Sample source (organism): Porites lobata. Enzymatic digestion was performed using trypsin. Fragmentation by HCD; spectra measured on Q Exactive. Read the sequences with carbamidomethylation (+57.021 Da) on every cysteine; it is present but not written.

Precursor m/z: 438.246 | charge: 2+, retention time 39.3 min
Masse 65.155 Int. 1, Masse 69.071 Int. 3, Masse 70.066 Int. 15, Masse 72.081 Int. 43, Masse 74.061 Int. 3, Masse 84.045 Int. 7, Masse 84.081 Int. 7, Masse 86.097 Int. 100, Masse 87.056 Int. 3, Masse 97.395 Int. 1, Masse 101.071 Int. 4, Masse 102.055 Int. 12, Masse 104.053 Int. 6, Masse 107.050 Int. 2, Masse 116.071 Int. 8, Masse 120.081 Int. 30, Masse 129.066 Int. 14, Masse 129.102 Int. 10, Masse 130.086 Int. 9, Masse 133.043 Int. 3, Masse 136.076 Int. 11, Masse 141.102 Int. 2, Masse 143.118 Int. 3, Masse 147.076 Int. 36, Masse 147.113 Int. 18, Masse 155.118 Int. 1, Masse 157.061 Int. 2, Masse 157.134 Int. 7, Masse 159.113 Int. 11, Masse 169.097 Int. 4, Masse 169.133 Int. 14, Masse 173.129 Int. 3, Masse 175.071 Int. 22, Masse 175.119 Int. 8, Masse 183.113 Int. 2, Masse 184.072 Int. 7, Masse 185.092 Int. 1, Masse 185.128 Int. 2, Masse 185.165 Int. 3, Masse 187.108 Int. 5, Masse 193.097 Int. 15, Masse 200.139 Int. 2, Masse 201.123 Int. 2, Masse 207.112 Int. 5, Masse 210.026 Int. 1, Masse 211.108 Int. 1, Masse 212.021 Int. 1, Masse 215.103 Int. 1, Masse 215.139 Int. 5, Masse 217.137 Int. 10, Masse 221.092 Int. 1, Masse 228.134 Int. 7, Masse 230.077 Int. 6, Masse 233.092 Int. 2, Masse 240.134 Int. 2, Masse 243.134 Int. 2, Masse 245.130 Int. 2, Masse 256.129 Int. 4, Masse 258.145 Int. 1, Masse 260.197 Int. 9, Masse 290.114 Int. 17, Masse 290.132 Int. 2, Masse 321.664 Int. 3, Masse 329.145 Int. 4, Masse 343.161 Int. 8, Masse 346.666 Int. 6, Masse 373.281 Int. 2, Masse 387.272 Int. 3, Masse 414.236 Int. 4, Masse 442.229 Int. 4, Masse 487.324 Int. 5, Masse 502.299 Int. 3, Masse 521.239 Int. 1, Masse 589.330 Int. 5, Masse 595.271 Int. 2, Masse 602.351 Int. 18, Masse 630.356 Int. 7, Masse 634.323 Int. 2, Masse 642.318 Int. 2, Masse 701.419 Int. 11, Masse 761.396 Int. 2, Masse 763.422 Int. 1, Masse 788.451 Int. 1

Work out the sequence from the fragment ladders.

From precursor m/z 438.246 and charge 2+, the neutral mass comes to 874.477 Da.

y-ion series, C-terminus onward, starting at 19.018 (water plus a proton):
y1 147.113: +128.095 = K
y2 260.197: +113.084 = L/I
y3 373.281: +113.084 = L/I
y4 487.324: +114.043 = N
y5 602.351: +115.027 = D
y6 701.419: +99.068 = V
y7 788.451: +87.032 = S
Remaining mass between the last y ion and MH+: 87.03 = S

The peptide SSVDNLIK is the match, with a theoretical mass of 874.476 Da. The mass differences alone cannot distinguish L from I.

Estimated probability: 0.99
Peaks accounted for:
y1 147.113
y2 260.197
y3 373.281
y4 487.324
y5 602.351
y6 701.419
y7 788.451
b2 175.071
y1-H2O 129.102
y1-NH3 130.086
b2-H2O 157.061
b3-H2O 256.129
a2 147.076
SV-CO internal 159.113
SV-H2O internal 169.097
SV internal 187.108
NL-CO internal 200.139
VD internal 215.103
NL internal 228.134
DN internal 230.077
VDN internal 329.145
DNL internal 343.161
VDNL internal 442.229
imm(V) 72.081
imm(K-NH3) 84.081
imm(L/I) 86.097
imm(N) 87.056